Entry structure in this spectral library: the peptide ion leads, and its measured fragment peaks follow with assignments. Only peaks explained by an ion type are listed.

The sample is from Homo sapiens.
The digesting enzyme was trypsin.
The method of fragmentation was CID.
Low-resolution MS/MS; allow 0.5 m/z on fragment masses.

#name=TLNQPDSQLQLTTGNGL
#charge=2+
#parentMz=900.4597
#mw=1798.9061
1238.78 100 b11
1125.63 78 b10
562.36 61 y6
675.47 56 y7
1239.73 48 b11 13C
1339.76 42 b12
997.64 40 b9
1343.88 34 y13
1440.90 33 b13
803.57 32 y8
461.28 30 y5
1326.79 29 y13-17
1126.66 29 b10 13C
457.31 29 b4
1108.63 25 b10-17
545.37 23 y6-17
1340.82 23 b12 13C
658.43 21 y7-17
1344.91 17 y13 13C
669.40 17 b6
1441.86 16 b13 13C
676.57 16 y7 13C
1044.58 15 y10
1325.80 14 y13-18
998.69 14 b9 13C
979.59 13 b9-18
804.52 13 y8 13C
563.46 13 y6 13C
342.30 13 y4-18
916.68 12 y9
1107.71 11 b10-18
756.49 10 b7
1131.80 9 y11
END
Assignment confidence: 0.99

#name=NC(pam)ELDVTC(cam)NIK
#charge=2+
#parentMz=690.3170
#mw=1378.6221
635.42 100 y5
849.52 90 y7
1091.60 73 y9
962.57 65 y8
1092.64 46 y9 13C
734.47 43 y6
646.40 40 b5
534.41 39 y4
531.24 38 b4
633.58 38 y10^2
963.56 38 y8 13C
289.14 37 b2
745.33 36 b6
636.49 34 y5 13C
418.24 33 b3
850.49 32 y7 13C
647.47 20 b5 13C
735.45 19 y6 13C
629.40 18 b5-17
1233.67 16 b10
728.39 16 b6-17
1234.64 15 b10 13C
532.34 14 b4 13C
END
Assignment confidence: 0.90

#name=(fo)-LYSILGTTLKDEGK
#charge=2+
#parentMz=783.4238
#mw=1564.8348
948.53 100 y9
748.46 68 a7
374.14 62 b3-18
487.23 59 b4-18
949.57 54 y9 13C
1061.76 49 y10
1233.70 40 b11
1062.61 39 y10 13C
505.11 26 b4
710.60 25 b13^2
576.23 21 y5
631.50 21 y12^2
1362.88 19 b12
930.58 18 y9-18
448.28 17 y4
392.26 17 b3
618.42 17 b5
1234.79 16 b11 13C
488.24 16 b4-18 13C
1363.85 15 b12 13C
891.51 14 y8
1043.67 14 y10-18
315.20 13 y3-18
689.49 12 y6
675.38 11 b6
774.45 10 parent-18^2
671.38 10 y6-18
1174.78 9 y11
772.31 9 y7-18
END
Assignment confidence: 0.90